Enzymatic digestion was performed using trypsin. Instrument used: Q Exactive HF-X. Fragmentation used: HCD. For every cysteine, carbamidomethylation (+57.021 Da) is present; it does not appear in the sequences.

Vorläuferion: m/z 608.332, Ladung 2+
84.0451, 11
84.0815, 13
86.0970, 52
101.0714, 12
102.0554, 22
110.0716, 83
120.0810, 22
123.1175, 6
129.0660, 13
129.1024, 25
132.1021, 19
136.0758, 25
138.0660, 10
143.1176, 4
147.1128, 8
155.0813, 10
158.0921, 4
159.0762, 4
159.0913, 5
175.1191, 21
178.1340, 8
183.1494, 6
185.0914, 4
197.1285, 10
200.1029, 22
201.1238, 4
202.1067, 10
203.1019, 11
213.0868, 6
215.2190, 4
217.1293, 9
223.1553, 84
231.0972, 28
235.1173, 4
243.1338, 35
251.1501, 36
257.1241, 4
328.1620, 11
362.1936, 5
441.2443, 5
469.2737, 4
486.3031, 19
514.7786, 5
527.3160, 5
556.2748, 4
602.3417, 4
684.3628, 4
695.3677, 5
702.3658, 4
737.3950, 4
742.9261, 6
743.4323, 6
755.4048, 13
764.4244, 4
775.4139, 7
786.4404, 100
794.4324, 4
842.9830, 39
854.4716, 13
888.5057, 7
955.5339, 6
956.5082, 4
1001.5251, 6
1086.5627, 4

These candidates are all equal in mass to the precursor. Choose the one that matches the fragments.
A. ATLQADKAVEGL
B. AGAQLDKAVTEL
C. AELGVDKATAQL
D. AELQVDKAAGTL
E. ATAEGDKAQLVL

B. b and y ions that find a matching peak: 1 for A, 13 for B, 2 for C, 1 for D and 1 for E.

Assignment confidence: very high, 99%
Fragment matches: {"y1": 132.1021, "y3": 362.1936, "y7": 775.4139, "y8": 888.5057, "b2": 129.0660, "b3": 200.1029, "b4": 328.1620, "b5": 441.2443, "b6": 556.2748, "b7": 684.3628, "b8": 755.4048, "b9": 854.4716, "b10": 955.5339, "y2-H2O": 243.1338, "b8-H2O": 737.3950, "a2": 101.0714, "internal GAQ": 257.1241, "imm E-H2O": 84.0451, "imm K-NH3": 84.0815, "imm L/I": 86.0970, "imm E": 102.0554}